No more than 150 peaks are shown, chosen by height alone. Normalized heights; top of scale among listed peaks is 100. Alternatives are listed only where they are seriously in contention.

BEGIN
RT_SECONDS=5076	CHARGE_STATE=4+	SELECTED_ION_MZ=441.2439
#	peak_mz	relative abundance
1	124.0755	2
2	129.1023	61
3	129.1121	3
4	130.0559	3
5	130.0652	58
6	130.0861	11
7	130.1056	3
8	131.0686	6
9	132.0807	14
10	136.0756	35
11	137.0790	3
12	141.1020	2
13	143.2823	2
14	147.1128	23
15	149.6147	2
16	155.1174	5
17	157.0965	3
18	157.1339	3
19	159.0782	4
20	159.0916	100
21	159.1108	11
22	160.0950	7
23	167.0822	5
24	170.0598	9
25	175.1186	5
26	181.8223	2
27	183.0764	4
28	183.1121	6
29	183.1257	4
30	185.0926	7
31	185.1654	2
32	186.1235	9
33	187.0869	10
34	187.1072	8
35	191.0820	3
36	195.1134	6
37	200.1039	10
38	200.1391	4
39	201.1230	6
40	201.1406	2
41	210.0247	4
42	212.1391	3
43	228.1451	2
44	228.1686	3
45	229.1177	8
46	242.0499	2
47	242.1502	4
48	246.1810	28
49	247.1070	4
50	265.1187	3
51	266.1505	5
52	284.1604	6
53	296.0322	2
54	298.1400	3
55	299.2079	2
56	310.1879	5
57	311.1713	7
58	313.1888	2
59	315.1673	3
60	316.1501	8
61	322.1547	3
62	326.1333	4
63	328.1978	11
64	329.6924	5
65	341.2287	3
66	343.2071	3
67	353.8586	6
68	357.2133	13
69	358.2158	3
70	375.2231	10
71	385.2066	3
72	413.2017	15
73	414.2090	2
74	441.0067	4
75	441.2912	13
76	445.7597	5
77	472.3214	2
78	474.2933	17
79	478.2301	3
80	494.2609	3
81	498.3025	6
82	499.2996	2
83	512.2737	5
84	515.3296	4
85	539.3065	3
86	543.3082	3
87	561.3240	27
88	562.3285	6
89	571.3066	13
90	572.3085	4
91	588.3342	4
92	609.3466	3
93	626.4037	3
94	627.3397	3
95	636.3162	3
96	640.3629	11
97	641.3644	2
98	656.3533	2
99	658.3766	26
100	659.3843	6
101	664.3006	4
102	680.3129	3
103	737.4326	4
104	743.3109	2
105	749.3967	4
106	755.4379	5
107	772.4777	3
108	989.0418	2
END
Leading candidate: KAQLGKEYWPSVEVK
ID confidence: firm
Competing matches: none in contention
PTMs: none; Formula: C82H128N20O23; Calculated mass: 1760.9461 Da; Precursor error: +0.2 ppm; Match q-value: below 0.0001; Source protein: Uncharacterized protein (LtaPh_2706400, A0A640KK59); Protein's organism: Leishmania tarentolae; Order not fixed by the main ion series: K1-A2, L4-G5, Y8-W9
Assigned peaks:
* 147.1128 = y1
* 246.1810 = y2
* 375.2231 = y3
* 474.2933 = y4
* 561.3240 = y5
* 658.3766 = y6
* 329.6924 = y6^2
* 200.1391 = b2
* 328.1978 = b3
* 498.3025 = b5
* 626.4037 = b6
* 755.4379 = b7
* 129.1023 = y1-H2O
* 130.0861 = y1-NH3
* 228.1686 = y2-H2O
* 357.2133 = y3-H2O
* 543.3082 = y5-H2O
* 640.3629 = y6-H2O
* 183.1121 = b2-NH3
* 310.1879 = b3-H2O
* 311.1713 = b3-NH3
* 212.1391 = b4-H2O^2
* 737.4326 = b7-H2O
* 157.0965 = internal PS-CO
* 159.1108 = internal SV-CO
* 167.0822 = internal PS-H2O
* 185.0926 = internal PS
* 186.1235 = internal GK
* 187.1072 = internal SV
* 200.1039 = internal AQ
* 201.1230 = internal VE-CO
* 229.1177 = internal VE
* 242.1502 = internal QL
* 266.1505 = internal PSV-H2O
* 284.1604 = internal PSV
* 298.1400 = internal SVE-H2O
* 299.2079 = internal LGK
* 313.1888 = internal AQL
* 315.1673 = internal GKE
* 316.1501 = internal SVE
* 413.2017 = internal PSVE
* 478.2301 = internal GKEY
* 512.2737 = internal PSVEV
* 136.0756 = immonium Y
* 159.0916 = immonium W
* 137.0790 = immonium Y M+1
* 160.0950 = immonium W M+1
* 358.2158 = y3-H2O M+1
* 414.2090 = internal PSVE M+1
* 562.3285 = y5 M+1
* 641.3644 = y6-H2O M+1
* 659.3843 = y6 M+1

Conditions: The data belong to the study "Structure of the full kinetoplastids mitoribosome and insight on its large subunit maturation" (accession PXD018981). Species listed for the study: Leishmania tarentolae and Trypanosoma cruzi cruzi. Digestion protease: trypsin. The instrument was Q Exactive, and the fragmentation method was HCD.